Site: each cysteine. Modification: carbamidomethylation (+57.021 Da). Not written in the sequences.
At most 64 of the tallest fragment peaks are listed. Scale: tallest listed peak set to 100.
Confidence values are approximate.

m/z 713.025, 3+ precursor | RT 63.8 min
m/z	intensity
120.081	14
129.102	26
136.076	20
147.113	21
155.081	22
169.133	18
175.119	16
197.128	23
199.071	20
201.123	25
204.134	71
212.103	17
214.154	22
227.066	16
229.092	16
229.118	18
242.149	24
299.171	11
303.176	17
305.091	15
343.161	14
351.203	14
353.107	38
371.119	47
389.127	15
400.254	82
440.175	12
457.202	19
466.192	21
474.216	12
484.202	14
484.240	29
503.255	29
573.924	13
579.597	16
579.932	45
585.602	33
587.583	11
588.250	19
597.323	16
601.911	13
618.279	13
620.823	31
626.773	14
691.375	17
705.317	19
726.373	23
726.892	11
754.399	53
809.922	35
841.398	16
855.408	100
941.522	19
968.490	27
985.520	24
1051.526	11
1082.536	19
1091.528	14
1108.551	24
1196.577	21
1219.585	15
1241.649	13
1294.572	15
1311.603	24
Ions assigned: y(1)-H2O at 129.102, imm Y at 136.076, y(1) at 147.113, y(2) at 204.134, b(2)-H2O at 227.066, int. LQG at 299.171, b(4)-H2O at 371.119, b(4) at 389.127, y(4) at 400.254, b(5)-H2O at 484.202, y(11)^2 at 620.823, y(6) at 691.375, y(14)^2 at 754.399, y(15)-NH3^2 at 809.922, y(8) at 941.522
Interpretation: EDGSLQGPIGNQHIYQPVGK [highly likely]
Formula: C93H145N27O31; Calculated mass: 2136.0600 Da; Cleavages seen: 8 of 19; Species: Homo sapiens; Measured neutral mass: 2136.053 Da

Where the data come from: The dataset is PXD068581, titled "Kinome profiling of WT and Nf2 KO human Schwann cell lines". The sample material stems from Homo sapiens. Conditions of this sample: strain: hTERT ipn02.3 2lambda Schwann cell line; material: cultured Schwann cells; genotype: NF2 knockout; clone: NF2 knockout clone 3; medium: DMEM with 10% fetal bovine serum; extract: multiplexed kinase inhibitor bead (MIB) enrichment. Digested with trypsin. Acquisition details: instrument Q Exactive HF, fragmentation HCD.